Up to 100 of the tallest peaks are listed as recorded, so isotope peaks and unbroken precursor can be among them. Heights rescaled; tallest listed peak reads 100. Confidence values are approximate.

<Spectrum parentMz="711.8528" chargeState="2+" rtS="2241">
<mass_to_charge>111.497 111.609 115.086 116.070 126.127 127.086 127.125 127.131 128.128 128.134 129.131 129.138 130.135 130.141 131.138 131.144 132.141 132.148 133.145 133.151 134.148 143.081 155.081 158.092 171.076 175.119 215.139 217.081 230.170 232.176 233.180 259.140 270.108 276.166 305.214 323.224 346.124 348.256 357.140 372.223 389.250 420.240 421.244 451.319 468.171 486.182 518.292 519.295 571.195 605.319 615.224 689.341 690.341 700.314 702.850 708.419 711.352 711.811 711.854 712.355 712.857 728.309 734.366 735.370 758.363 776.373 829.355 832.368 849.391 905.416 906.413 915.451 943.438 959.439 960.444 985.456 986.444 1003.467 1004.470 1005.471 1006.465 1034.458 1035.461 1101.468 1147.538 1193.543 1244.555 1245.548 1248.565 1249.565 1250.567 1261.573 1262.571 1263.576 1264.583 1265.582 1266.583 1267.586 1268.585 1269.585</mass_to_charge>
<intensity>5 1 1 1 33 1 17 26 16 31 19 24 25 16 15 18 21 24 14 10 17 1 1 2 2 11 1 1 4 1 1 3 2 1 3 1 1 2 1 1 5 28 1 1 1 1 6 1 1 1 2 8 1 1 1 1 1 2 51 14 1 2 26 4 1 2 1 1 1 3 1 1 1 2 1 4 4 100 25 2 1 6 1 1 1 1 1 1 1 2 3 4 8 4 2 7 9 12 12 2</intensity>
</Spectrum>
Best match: (tmtpro)-DPGDSEELTR (almost certain)
Formula: C52[13C]7H96N14[15N]2O24 | Theoretical neutral mass: 1421.6959 Da | Mass error: -3.4 ppm | Explained intensity: 86% | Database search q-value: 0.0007 | Measured neutral mass: 1421.691 Da
Matched peaks: 1003.467: y9 | 711.854: prec²⁺ | 126.127: reporter ion | 128.134: reporter ion | 420.240: b1 | 734.366: y6 | 127.131: reporter ion | 130.135: reporter ion | 1004.470: y9 M+1 | 129.138: reporter ion | 132.148: reporter ion | 132.141: reporter ion | 129.131: reporter ion | 131.144: reporter ion | 134.148: reporter ion | 127.125: reporter ion | 130.141: reporter ion | 128.128: reporter ion | 131.138: reporter ion | 133.145: reporter ion | 712.355: prec²⁺ M+1 | 175.119: y1 | 133.151: reporter ion | 689.341: b4 | 1034.458: b7 | 518.292: y4 | 389.250: y3 | 735.370: y6 M+1 | 986.444: y9-NH3 | 985.456: y9-H2O | 905.416: b6 | 259.140: y2-NH3 | 305.214: intact tag | 615.224: internal-PGDSEE | 158.092: y1-NH3 | 776.373: b5 | 1005.471: y9 M+2 | 270.108: internal-PGD | 849.391: y7 | 421.244: b1 M+1 | 906.413: b6 M+1 | 1147.538: b8 | 372.223: y3-NH3 | 690.341: b4 M+1 | 712.857: prec²⁺ M+2 | 357.140: internal-PGDS | 1035.461: b7 M+1 | 276.166: y2 | 702.850: prec-H2O²⁺ | 1006.465: a7 | 217.081: internal-SE | 519.295: y4 M+1 | 346.124: internal-SEE | 758.363: b5-H2O | 486.182: internal-PGDSE | 215.139: internal-LT | 127.086: internal-PG-CO | 832.368: y7-NH3 | 155.081: internal-PG

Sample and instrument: Material from Homo sapiens was analysed. Protein cleavage by trypsin. Recorded with HCD fragmentation (instrument: Orbitrap Exploris 480).